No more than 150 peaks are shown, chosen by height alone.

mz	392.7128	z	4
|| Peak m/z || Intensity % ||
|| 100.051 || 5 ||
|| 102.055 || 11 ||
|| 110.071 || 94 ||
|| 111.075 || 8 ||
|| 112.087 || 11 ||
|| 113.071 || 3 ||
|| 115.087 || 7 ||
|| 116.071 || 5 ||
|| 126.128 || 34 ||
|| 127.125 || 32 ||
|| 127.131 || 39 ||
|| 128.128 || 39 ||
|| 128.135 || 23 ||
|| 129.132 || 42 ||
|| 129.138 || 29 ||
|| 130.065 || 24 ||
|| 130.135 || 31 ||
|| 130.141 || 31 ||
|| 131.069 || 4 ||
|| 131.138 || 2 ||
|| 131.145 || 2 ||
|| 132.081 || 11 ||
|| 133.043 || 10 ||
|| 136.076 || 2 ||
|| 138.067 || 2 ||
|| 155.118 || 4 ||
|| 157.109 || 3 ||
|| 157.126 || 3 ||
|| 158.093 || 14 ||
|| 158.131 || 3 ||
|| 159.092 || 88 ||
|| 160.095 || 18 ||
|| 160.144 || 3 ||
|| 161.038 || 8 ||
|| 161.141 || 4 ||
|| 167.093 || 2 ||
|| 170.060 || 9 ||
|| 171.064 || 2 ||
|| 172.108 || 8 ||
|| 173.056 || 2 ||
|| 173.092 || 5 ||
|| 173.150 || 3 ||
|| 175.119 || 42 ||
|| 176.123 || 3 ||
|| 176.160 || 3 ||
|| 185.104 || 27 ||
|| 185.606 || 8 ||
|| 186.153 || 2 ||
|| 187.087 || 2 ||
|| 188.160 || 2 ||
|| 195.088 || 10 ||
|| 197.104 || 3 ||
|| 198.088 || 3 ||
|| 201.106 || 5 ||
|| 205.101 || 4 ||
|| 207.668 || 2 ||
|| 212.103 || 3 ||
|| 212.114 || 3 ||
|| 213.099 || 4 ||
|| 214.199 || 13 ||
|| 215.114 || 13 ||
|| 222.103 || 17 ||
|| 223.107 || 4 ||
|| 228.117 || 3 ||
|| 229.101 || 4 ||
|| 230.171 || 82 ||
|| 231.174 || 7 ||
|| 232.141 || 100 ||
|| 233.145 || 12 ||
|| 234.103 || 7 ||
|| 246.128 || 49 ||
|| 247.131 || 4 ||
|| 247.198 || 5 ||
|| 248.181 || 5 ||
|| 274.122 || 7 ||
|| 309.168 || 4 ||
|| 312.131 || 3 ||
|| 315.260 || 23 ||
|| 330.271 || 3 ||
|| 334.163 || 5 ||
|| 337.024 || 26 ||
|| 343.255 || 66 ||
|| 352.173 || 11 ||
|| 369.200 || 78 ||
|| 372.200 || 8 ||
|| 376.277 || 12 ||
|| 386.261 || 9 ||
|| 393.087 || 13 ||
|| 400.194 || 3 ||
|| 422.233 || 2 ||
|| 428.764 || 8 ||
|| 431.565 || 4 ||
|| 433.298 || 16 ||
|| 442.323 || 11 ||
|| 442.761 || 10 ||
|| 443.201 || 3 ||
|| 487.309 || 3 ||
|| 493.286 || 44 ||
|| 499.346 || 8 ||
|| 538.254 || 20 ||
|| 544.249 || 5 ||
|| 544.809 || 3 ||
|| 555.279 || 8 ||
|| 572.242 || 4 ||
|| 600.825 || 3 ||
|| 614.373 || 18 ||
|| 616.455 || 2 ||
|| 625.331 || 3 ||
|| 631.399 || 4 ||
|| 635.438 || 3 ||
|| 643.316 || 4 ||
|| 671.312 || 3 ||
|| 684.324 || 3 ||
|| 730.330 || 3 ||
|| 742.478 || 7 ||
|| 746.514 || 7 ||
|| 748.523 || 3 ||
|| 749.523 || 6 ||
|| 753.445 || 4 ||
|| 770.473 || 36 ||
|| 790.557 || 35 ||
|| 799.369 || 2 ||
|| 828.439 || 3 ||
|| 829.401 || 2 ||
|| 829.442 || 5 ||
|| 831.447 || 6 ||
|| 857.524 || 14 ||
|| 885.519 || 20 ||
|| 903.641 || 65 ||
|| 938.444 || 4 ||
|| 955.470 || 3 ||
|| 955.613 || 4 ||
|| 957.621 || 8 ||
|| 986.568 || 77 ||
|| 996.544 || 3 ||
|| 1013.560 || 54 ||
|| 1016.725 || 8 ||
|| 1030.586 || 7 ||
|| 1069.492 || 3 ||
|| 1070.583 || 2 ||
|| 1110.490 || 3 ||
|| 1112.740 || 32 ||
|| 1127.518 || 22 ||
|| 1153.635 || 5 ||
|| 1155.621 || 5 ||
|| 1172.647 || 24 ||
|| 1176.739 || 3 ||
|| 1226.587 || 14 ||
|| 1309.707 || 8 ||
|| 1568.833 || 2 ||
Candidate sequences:
#1 [TMT6plex]-LVGDRNEWHGR, secure, 99%
Modifications: a TMT 6/10/11-plex tag on the N-terminus; Error: +0.2 ppm; Matched intensity: 58%; Protein match: Golgin subfamily A member 2 (GOLGA2, Q08379); Species: Homo sapiens
Identified fragments: 102.055: immonium E, 110.071: immonium H, 111.075: immonium H isotope, 112.087: immonium R-NH3, 126.128: reporter ion, 127.125: reporter ion, 127.131: reporter ion, 128.128: reporter ion, 128.135: reporter ion, 129.132: reporter ion, 129.138: reporter ion, 130.135: reporter ion, 130.141: reporter ion, 131.138: reporter ion, 131.145: reporter ion, 157.109: y1-H2O, 158.093: y1-NH3, 159.092: immonium W, 160.095: immonium W isotope, 167.093: int HG-CO, 173.056: int GD, 175.119: y1, 176.123: y1 isotope, 185.104: y3++, 185.606: y3++ isotope, 195.088: int HG, 215.114: y2-NH3, 230.171: cleaved tag, 231.174: cleaved tag isotope, 232.141: y2, 233.145: y2 isotope, 315.260: a1, 343.255: b1, 352.173: y3-NH3, 369.200: y3, 400.194: int RNE, 442.323: b2, 442.761: b6++, 443.201: int GDRN, 499.346: b3, 538.254: y4-NH3, 555.279: y4, 614.373: b4, 684.324: y5, 742.478: a5, 753.445: b5-NH3, 770.473: b5, 1013.560: b7, 1069.492: y8

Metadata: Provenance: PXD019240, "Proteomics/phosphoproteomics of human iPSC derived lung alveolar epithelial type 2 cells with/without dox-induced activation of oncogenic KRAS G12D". This sample is of Homo sapiens origin. Sample details: strain: iPSC line with NKX2-1 GFP and SFTPC tdTomato reporters; material: iPSC-derived alveolar epithelial type 2 cells; genotype: doxycycline-inducible KRAS G12D in AAVS1; extract: whole proteome; tmt mix: doxycycline vs vehicle. Digestion: trypsin. The instrument was Q Exactive HF-X. Processing: isotope clusters collapsed and converted to charge 1; other peaks left as measured.